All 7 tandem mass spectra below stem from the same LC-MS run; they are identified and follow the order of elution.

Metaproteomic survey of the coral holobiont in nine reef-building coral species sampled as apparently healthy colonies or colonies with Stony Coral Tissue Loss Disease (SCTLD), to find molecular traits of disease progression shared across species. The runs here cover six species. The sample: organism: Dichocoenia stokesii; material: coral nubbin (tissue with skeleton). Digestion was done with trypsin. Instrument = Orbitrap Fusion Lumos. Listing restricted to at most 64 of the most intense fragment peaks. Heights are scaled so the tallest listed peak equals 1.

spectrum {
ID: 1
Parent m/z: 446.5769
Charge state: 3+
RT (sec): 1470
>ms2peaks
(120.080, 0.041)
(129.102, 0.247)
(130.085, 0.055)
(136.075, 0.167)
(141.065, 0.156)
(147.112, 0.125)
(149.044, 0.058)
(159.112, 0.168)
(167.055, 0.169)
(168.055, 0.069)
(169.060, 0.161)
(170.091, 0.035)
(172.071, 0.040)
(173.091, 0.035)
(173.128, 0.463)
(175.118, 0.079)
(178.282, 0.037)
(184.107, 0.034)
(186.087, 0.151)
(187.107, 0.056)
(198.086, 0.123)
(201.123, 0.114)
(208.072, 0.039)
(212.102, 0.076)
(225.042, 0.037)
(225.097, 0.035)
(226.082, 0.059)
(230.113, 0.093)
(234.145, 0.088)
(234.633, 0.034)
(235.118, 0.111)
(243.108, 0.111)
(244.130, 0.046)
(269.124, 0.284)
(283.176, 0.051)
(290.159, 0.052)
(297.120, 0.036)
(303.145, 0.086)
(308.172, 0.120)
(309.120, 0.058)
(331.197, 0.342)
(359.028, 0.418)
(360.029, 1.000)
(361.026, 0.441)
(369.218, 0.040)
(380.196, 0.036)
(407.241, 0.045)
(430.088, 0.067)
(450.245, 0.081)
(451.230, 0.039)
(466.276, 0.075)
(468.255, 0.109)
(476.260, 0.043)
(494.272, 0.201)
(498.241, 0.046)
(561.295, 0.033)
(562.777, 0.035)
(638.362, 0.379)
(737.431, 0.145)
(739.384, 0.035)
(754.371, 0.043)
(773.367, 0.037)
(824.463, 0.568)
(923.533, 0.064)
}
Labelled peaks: 129.102 y1-H2O | 130.085 y1-NH3 | 147.112 y1 | 169.060 b2-NH3 | 186.087 b2 | 212.102 internal GAT-H2O | 225.097 b3-H2O | 226.082 b3-NH3 | 230.113 internal GAT | 234.145 y2 | 234.633 y4++ | 243.108 b3 | 244.130 internal SVG | 297.120 b4-NH3 | 308.172 internal GIH | 331.197 y3 | 369.218 y7++ | 407.241 internal VGIH | 450.245 y4-H2O | 451.230 y4-NH3 | 468.255 y4 | 638.362 y6 | 737.431 y7 | 824.463 y8 | 923.533 y9
Ranking:
- ANGATVSVGIHPSK (confidence 99%)
Mass error: -0.8 ppm | Share of listed intensity explained: 39% | Bond coverage: 10 of 13 | Residues the ladder does not order: A1-N2, A4-T5, G9-I10

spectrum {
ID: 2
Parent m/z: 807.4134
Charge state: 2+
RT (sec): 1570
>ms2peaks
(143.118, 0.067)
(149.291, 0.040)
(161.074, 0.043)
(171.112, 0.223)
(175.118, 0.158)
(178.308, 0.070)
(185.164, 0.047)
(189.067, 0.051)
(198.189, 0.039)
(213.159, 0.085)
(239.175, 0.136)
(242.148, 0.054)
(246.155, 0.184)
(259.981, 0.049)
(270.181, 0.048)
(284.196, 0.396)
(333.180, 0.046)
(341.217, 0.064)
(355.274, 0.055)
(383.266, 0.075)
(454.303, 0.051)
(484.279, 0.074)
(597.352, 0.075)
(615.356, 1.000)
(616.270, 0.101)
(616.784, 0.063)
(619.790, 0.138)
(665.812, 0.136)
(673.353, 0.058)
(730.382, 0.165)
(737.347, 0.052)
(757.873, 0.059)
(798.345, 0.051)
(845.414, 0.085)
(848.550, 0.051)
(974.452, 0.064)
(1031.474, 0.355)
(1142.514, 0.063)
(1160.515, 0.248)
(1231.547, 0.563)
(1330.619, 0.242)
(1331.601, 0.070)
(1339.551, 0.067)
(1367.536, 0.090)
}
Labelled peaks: 143.118 a2 | 171.112 b2 | 175.118 y1 | 185.164 internal IV-CO | 213.159 internal IV | 284.196 b3 | 383.266 b4 | 454.303 b5 | 597.352 y6-H2O | 615.356 y6 | 665.812 y13++ | 730.382 y7 | 757.873 y15++ | 845.414 y8 | 974.452 y9 | 1031.474 y10 | 1142.514 y11-H2O | 1160.515 y11 | 1231.547 y12 | 1330.619 y13
Ranking:
- VAIVAEGEDDPKGTGR (confidence 99%)
Mass error: +4.1 ppm | Share of listed intensity explained: 71% | Bond coverage: 11 of 15 | Residues the ladder does not order: P11-G15

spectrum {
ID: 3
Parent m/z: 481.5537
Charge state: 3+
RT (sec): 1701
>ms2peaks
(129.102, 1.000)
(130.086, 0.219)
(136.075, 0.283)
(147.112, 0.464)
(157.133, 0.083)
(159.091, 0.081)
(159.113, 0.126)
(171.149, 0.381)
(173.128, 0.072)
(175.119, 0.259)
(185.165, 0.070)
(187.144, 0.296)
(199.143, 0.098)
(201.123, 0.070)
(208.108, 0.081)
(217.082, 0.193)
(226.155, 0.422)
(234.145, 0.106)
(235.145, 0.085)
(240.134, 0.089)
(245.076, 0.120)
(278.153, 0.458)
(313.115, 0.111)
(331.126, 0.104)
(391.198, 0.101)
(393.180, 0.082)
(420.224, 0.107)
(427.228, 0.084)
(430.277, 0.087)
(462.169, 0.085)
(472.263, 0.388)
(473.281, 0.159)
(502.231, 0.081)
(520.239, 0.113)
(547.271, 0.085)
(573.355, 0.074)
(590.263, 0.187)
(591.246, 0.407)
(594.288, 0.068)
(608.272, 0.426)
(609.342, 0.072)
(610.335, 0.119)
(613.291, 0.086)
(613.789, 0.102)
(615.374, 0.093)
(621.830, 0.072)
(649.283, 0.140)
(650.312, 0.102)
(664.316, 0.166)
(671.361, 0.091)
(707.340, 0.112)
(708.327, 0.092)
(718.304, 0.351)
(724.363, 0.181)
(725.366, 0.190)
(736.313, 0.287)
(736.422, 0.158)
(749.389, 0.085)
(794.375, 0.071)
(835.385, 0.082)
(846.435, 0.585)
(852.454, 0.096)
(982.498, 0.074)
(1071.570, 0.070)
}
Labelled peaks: 129.102 y1-H2O | 130.086 y1-NH3 | 147.112 y1 | 278.153 y2 | 313.115 internal QSD-H2O | 331.126 internal QSD | 391.198 b3 | 393.180 y3 | 462.169 internal QSDM | 502.231 b4-H2O | 520.239 b4 | 590.263 y5-H2O | 591.246 y5-NH3 | 608.272 y5 | 649.283 b5 | 707.340 y6 | 718.304 b6-H2O | 736.313 b6 | 794.375 y7 | 835.385 b7
Ranking:
- KFDEESVQSDMK (confidence 99%)
Mass error: -0.2 ppm | Share of listed intensity explained: 43% | Bond coverage: 8 of 11 | Residues the ladder does not order: K1-D3, Q8-S9

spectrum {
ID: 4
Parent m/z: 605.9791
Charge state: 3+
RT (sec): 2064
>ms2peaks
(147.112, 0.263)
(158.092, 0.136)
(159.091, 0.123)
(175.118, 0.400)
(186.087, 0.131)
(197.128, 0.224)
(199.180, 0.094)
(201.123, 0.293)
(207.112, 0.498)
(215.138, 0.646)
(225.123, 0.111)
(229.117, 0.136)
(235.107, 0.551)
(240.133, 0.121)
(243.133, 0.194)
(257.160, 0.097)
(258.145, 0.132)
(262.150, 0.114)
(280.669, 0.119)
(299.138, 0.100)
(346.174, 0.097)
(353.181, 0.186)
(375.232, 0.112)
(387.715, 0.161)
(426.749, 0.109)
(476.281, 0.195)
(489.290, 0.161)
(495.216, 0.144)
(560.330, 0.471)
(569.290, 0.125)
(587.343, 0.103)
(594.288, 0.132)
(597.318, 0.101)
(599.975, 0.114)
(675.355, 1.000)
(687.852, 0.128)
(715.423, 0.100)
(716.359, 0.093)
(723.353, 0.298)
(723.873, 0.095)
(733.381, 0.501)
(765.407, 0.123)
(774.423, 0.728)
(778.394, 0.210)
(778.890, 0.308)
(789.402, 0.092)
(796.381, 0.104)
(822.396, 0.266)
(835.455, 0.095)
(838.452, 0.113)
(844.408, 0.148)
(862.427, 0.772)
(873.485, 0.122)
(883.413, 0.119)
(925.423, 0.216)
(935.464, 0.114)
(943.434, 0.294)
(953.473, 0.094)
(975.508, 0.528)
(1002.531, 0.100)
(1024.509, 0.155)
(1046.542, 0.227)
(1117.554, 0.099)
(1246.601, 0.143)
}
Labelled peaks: 158.092 y1-NH3 | 159.091 imm W | 175.118 y1 | 201.123 internal EV-CO | 215.138 a2 | 225.123 b2-H2O | 229.117 internal EV | 240.133 internal KE-H2O | 243.133 b2 | 258.145 internal KE | 280.669 y4++ | 353.181 b3-H2O | 387.715 y6++ | 489.290 y3 | 560.330 y4 | 599.975 precursor-H2O+++ | 675.355 y5 | 687.852 y11++ | 774.423 y6 | 778.394 y13-H2O++ | 778.890 y13-NH3++ | 796.381 b7-H2O | 873.485 y7 | 925.423 b8-H2O | 943.434 b8 | 1002.531 y8 | 1117.554 y9 | 1246.601 y10
Ranking:
- EIQAKEDEVVDAWKR (confidence 99%)
Mass error: -0.4 ppm | Share of listed intensity explained: 49% | Bond coverage: 11 of 14 | Residues the ladder does not order: E1-I2, Q3-A4, W13-K14
Likely interfering peptide: YALEQETLSR, charge 2, m/z 605.31; its peaks: 235.107 b2 | 262.150 y2 | 375.232 y3 | 476.281 y4 | 733.381 y6 | 862.427 y7 | 975.508 y8 | 1046.542 y9

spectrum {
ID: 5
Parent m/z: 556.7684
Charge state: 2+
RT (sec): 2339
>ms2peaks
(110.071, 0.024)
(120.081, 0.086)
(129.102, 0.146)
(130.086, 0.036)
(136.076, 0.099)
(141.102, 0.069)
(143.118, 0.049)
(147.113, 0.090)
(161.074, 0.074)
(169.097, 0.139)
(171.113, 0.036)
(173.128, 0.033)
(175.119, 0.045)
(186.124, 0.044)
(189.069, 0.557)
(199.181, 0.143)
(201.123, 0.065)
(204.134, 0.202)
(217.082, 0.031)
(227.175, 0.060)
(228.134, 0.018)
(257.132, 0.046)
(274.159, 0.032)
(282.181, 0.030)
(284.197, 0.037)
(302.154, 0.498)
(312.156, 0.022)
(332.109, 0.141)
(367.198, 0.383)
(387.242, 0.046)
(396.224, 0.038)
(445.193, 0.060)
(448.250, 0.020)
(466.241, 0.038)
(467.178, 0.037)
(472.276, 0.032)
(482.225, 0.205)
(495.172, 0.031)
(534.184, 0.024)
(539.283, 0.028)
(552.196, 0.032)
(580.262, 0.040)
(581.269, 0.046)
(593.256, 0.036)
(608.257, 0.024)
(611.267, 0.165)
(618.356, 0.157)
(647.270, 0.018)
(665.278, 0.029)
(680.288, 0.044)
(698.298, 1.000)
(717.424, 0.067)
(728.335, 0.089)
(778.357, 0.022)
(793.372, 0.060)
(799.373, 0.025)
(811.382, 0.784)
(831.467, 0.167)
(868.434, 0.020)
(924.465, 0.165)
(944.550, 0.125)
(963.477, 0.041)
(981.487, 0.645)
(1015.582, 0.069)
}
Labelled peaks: 129.102 y1-H2O | 130.086 y1-NH3 | 136.076 imm Y | 143.118 internal GL-CO | 147.113 y1 | 161.074 a2 | 171.113 internal GL | 173.128 internal LS-CO | 186.124 y2-H2O | 189.069 b2 | 199.181 internal LL-CO | 201.123 internal LS | 204.134 y2 | 217.082 internal SE | 227.175 internal LL | 274.159 a3 | 284.197 internal GLL | 302.154 b3 | 332.109 internal SED | 367.198 y3 | 445.193 internal LSED | 482.225 y4 | 495.172 internal SEDY | 593.256 y5-H2O | 611.267 y5 | 680.288 y6-H2O | 698.298 y6 | 728.335 b7-H2O | 793.372 y7-H2O | 811.382 y7 | 924.465 y8 | 963.477 y9-H2O | 981.487 y9
Ranking:
- MGLLSEDYGK (confidence 99%)
Mass error: +0.3 ppm | Share of listed intensity explained: 79% | Bond coverage: 9 of 9 | Residues the ladder does not order: none

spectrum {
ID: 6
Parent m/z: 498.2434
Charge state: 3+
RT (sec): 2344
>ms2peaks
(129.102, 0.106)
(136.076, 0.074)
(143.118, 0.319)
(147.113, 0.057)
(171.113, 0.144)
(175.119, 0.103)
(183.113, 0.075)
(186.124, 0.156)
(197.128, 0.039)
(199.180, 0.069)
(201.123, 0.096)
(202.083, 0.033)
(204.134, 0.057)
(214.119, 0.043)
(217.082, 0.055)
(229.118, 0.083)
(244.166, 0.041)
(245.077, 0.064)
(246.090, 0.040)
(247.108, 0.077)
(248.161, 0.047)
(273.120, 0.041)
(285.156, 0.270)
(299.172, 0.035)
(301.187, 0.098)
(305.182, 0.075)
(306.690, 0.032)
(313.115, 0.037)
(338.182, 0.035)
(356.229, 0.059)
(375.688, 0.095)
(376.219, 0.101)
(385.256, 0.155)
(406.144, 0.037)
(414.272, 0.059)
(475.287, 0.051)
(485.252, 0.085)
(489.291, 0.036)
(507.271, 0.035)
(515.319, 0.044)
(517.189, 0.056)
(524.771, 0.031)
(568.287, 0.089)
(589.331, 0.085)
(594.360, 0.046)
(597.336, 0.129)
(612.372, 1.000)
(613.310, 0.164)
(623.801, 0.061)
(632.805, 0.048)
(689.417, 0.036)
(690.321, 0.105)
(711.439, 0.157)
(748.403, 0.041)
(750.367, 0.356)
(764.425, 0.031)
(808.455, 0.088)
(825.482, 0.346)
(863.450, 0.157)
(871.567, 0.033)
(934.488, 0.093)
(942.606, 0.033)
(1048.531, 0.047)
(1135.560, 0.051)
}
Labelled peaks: 136.076 imm Y | 175.119 y1 | 201.123 a2 | 229.118 b2 | 273.120 internal SNA | 299.172 internal NAL | 338.182 y2 | 375.688 y5++ | 485.252 y3 | 524.771 y8++ | 568.287 y9++ | 613.310 y4 | 623.801 y10-H2O++ | 632.805 y10++ | 690.321 y11++ | 750.367 y5 | 863.450 y6 | 934.488 y7 | 1048.531 y8 | 1135.560 y9
Ranking:
- LDESNALHQFYR (confidence 99%)
Mass error: -1.5 ppm | Share of listed intensity explained: 29% | Bond coverage: 11 of 11 | Residues the ladder does not order: none

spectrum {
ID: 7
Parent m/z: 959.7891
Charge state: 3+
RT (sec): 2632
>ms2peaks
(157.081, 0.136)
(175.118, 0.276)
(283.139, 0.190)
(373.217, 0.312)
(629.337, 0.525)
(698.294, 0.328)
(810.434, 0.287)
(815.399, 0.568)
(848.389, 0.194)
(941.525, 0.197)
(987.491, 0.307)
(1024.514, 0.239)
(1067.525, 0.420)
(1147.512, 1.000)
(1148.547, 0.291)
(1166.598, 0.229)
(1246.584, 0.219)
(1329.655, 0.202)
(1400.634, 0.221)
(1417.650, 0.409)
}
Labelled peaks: 175.118 y1 | 373.217 y3 | 629.337 y6 | 698.294 internal PEDVQE | 810.434 b8 | 815.399 y8 | 987.491 y10 | 1067.525 b10 | 1147.512 y11 | 1166.598 b11 | 1246.584 y12 | 1329.655 b12 | 1400.634 y14-NH3 | 1417.650 y14
Ranking:
- AGIKPEDVQEVYMGNVC[Carbamidomethyl]TAGEGQAPTR (confidence 90%)
Mass error: +0.8 ppm | Share of listed intensity explained: 81% | Bond coverage: 12 of 26 | Residues the ladder does not order: A1-V8, Q9-E10, G14-N15, T18-A19, G20-E21, G22-A24, P25-T26